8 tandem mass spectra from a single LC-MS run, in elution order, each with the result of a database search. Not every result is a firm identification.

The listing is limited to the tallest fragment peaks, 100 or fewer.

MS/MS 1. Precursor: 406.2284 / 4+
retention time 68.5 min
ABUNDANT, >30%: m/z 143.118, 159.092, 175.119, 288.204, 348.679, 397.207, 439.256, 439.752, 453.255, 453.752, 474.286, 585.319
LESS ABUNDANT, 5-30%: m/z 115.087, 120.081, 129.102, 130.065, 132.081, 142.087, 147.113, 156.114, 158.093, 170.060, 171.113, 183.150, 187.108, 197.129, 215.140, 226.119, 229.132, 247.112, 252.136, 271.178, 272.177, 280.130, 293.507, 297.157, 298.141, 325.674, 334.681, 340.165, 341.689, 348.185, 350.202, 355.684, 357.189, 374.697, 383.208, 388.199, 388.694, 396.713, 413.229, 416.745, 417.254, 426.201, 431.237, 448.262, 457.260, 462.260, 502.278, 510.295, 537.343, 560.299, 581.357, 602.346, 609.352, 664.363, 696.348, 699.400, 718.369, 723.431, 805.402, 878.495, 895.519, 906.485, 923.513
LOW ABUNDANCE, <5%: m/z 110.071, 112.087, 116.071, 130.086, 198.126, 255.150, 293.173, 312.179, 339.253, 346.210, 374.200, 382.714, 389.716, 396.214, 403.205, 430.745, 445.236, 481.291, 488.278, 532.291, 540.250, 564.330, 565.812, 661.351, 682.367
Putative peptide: QK[Carboxymethyl]QNRPIPQWIR, favoured, 75%
Marked peaks: {"imm(R-NH3)": 112.087, "y1-NH3": 158.093, "imm(W)": 159.092, "y1": 175.119, "internal-PQ-CO": 198.126, "internal-PQ": 226.119, "y3-NH3^2+": 229.132, "y2-NH3": 271.178, "y2": 288.204, "b2-H2O": 297.157, "b2-NH3": 298.141, "y5-NH3^2+": 341.689, "b5-H2O^2+": 348.185, "b5-NH3^2+": 348.679, "y5^2+": 350.202, "b5^2+": 357.189, "b6-H2O^2+": 396.713, "b6-NH3^2+": 397.207, "b3-NH3": 426.201, "b7-H2O^2+": 453.255, "b7-NH3^2+": 453.752, "y3-NH3": 457.260, "b7^2+": 462.260, "y3": 474.286, "internal-NRPI": 481.291, "b8-NH3^2+": 502.278, "b4-NH3": 540.250, "b9-H2O^2+": 565.812, "y4-NH3": 585.319, "y4": 602.346, "y5-NH3": 682.367, "b5-NH3": 696.348, "y5": 699.400, "a7": 895.519, "b7-NH3": 906.485, "b7": 923.513}

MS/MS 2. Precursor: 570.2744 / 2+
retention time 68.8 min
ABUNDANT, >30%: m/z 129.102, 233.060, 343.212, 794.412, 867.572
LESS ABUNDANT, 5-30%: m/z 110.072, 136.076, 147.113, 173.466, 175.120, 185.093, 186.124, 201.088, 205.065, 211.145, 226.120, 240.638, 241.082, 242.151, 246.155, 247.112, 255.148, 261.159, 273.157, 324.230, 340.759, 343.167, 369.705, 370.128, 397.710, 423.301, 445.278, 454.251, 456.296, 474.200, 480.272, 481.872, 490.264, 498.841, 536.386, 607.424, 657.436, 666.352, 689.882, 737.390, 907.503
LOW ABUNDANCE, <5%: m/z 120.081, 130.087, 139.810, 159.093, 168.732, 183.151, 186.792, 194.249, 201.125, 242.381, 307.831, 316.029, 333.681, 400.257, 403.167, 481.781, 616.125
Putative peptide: AC[Carboxymethyl]IGAWHPAR, secure, 99%
Marked peaks: {"imm(H)": 110.072, "imm(W)": 159.093, "y1": 175.120, "a2": 205.065, "b2": 233.060, "internal-IGA": 242.151, "y2": 246.155, "y5^2+": 333.681, "y3": 343.212, "y7^2+": 397.710, "b4": 403.167, "y8^2+": 454.251, "b5": 474.200, "y4": 480.272, "y5": 666.352, "y6": 737.390, "y7": 794.412, "y8": 907.503}

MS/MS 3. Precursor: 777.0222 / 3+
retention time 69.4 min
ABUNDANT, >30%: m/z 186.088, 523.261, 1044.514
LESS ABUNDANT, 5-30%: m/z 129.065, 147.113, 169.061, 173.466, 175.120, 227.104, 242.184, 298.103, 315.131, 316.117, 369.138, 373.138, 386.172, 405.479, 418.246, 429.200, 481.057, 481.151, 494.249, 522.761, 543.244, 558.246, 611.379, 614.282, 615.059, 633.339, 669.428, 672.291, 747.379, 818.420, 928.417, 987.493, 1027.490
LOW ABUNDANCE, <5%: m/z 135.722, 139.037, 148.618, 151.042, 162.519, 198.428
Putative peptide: GQEADLEAGGEEVPEANGSAGK[Carboxymethyl]R, favoured, 70%
Marked peaks: {"b2-NH3": 169.061, "y1": 175.120, "b2": 186.088, "internal-PE": 227.104, "b3-NH3": 298.103, "b3": 315.131, "internal-EAD": 316.117, "b4-NH3": 369.138, "internal-GGEE": 373.138, "b4": 386.172, "y3": 418.246, "internal-EADL": 429.200, "y10^2+": 522.761, "y10^2+ M+1": 523.261, "b6": 614.282, "y6": 633.339, "y7": 747.379, "y8": 818.420, "b10": 928.417, "y10-NH3": 1027.490, "y10": 1044.514}

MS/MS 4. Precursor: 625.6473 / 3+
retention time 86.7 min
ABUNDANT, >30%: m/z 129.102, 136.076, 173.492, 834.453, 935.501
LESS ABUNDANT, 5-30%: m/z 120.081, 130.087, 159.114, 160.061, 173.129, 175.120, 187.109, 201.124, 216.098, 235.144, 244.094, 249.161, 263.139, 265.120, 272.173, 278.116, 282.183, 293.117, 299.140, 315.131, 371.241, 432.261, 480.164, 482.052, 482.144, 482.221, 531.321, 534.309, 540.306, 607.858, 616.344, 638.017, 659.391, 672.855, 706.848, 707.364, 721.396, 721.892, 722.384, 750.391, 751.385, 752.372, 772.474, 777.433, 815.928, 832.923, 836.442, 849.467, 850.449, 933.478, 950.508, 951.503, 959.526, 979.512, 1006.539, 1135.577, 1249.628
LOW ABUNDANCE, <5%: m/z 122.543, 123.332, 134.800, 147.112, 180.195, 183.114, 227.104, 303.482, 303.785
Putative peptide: ISVYYNEATGGK[Carboxymethyl]YVPR, favoured, 75%
Marked peaks: {"imm(Y)": 136.076, "a2": 173.129, "y1": 175.120, "b2-H2O": 183.114, "b2": 201.124, "internal-TGG": 216.098, "y2": 272.173, "b3-H2O": 282.183, "internal-NEA": 315.131, "y3": 371.241, "y4": 534.309, "y12^2+": 706.848, "y6": 777.433, "y7": 834.453, "y8": 935.501, "y9": 1006.539, "y10": 1135.577, "y11": 1249.628}

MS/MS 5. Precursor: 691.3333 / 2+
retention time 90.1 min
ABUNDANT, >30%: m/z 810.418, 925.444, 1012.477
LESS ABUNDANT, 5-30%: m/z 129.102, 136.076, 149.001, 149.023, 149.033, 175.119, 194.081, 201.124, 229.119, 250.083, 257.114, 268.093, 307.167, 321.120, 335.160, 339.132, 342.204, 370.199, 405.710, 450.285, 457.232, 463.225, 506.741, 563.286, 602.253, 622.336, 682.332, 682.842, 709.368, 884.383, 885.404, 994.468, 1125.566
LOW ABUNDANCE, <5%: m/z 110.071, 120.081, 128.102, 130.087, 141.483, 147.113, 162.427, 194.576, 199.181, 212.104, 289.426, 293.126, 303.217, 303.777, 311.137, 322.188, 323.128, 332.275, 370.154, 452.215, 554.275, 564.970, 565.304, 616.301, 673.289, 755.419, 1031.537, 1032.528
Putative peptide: [Formyl]-DIISDTSGDFRK, probable, 85%
Marked peaks: {"imm(F)": 120.081, "y1-H2O": 129.102, "y1-NH3": 130.087, "y1": 147.113, "internal-IS": 201.124, "a2": 229.119, "b2": 257.114, "y2": 303.217, "a3": 342.204, "b3": 370.199, "y7^2+": 405.710, "y3": 450.285, "b4": 457.232, "y8^2+": 463.225, "y9^2+": 506.741, "y10-H2O^2+": 554.275, "y10^2+": 563.286, "y4": 565.304, "y5": 622.336, "p-H2O^2+": 682.332, "y6": 709.368, "y7": 810.418, "y8": 925.444, "y9-H2O": 994.468, "y9": 1012.477, "y10": 1125.566}

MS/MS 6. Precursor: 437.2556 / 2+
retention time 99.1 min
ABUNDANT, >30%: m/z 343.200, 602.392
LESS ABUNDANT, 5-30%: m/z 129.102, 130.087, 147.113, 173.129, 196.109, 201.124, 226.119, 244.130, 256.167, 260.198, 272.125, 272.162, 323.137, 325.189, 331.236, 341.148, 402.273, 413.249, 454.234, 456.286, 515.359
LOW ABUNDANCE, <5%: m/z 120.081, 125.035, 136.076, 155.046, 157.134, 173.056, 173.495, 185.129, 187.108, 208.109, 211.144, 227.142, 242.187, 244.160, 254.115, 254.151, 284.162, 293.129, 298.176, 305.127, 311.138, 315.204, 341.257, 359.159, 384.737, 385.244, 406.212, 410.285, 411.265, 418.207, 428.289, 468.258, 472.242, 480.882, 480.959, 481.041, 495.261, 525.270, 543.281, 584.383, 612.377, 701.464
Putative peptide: [Formyl]-SGVSLAALK, probable, 85%
Marked peaks: {"y1-H2O": 129.102, "y1-NH3": 130.087, "y1": 147.113, "b2-H2O": 155.046, "internal-LA-CO": 157.134, "b2": 173.056, "internal-SL-CO": 173.129, "internal-LA": 185.129, "internal-VS": 187.108, "internal-SL": 201.124, "y2-H2O": 242.187, "a3": 244.130, "b3-H2O": 254.115, "internal-SLA-H2O": 254.151, "internal-LAA": 256.167, "y2": 260.198, "b3": 272.125, "internal-SLA": 272.162, "y3": 331.236, "b4-H2O": 341.148, "internal-SLAA": 343.200, "b4": 359.159, "y4-NH3": 385.244, "y4": 402.273, "b5-H2O": 454.234, "b5": 472.242, "y5": 515.359, "b6-H2O": 525.270, "b6": 543.281, "y6-H2O": 584.383, "y6": 602.392, "y7": 701.464}

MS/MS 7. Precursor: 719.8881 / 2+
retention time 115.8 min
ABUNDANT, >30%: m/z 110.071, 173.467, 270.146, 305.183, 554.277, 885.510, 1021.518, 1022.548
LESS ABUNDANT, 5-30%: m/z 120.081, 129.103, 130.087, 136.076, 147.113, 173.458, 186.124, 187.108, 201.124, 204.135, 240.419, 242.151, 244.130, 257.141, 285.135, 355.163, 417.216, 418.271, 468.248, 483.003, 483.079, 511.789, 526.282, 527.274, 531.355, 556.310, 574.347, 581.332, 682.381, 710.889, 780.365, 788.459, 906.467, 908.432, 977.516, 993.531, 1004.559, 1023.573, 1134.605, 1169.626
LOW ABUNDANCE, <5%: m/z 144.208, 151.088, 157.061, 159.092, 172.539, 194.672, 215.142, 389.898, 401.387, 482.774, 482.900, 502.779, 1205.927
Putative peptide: [Formyl]-QLFHPEQLITGK, favoured, 70%; or [Formyl]-QIFHPEQLITGK, outside chance, 20%
Marked peaks, taking the likeliest candidate: {"imm(H)": 110.071, "imm(F)": 120.081, "y1-H2O": 129.103, "y1-NH3": 130.087, "y1": 147.113, "b1": 157.061, "y2-H2O": 186.124, "y2-NH3": 187.108, "y2": 204.135, "internal-IT": 215.142, "a2": 242.151, "internal-FH-CO": 257.141, "b2": 270.146, "internal-FH": 285.135, "y3": 305.183, "internal-PEQ": 355.163, "b3": 417.216, "y4": 418.271, "internal-PEQL": 468.248, "y9-H2O^2+": 502.779, "y9^2+": 511.789, "a4": 526.282, "y5": 531.355, "b4": 554.277, "internal-PEQLI": 581.332, "internal-PEQLIT": 682.381, "p-H2O^2+": 710.889, "b6": 780.365, "y7": 788.459, "y8": 885.510, "b7": 908.432, "y9-H2O": 1004.559, "b8": 1021.518, "b9": 1134.605, "y10": 1169.626}

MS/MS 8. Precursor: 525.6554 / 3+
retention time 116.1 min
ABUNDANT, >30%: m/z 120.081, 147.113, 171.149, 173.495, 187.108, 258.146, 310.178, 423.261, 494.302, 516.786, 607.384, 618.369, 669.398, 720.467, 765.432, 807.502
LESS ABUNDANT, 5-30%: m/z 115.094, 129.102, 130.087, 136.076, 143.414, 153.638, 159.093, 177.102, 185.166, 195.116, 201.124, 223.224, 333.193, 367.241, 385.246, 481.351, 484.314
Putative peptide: VVK[Carboxymethyl]VANVSLLALYK, favoured, 70%
Marked peaks: {"y1-H2O": 129.102, "y1-NH3": 130.087, "imm(Y)": 136.076, "y1": 147.113, "a2": 171.149, "internal-VS": 187.108, "internal-SL": 201.124, "y2": 310.178, "b3": 385.246, "y3": 423.261, "b4": 484.314, "y4": 494.302, "y5": 607.384, "b6": 669.398, "y6": 720.467, "y7": 807.502}

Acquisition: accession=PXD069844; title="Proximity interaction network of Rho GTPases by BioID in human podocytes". Taxonomy: Homo sapiens. Sample details: material: immortalized podocytes, streptavidin pulldown; treatment: BioID bait Rac1; genotype: wild type. The enzyme used for digestion was trypsin. MS/MS acquired on Orbitrap Fusion.